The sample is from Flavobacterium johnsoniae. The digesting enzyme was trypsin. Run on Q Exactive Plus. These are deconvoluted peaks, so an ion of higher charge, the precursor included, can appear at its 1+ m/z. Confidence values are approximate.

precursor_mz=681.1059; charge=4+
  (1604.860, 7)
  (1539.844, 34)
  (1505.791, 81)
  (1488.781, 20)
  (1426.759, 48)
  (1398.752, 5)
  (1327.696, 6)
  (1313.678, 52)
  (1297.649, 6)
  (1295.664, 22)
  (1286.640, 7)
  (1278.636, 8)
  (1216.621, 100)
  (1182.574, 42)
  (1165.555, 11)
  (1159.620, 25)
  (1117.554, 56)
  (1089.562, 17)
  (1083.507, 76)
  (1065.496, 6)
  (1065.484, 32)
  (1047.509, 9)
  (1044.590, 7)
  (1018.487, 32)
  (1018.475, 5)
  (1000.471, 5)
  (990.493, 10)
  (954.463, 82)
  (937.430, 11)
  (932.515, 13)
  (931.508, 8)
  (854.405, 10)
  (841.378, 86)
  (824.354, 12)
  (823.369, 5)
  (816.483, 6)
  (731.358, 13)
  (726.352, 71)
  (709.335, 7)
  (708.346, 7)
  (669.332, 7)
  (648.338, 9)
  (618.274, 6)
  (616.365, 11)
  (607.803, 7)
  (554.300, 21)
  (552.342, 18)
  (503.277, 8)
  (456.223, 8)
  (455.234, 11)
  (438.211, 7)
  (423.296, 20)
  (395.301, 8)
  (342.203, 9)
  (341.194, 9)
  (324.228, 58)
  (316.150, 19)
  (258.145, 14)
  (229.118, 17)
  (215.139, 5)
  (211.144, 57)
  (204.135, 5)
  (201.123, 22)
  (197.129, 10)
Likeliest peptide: unknown
Measured neutral mass: 2720.394 Da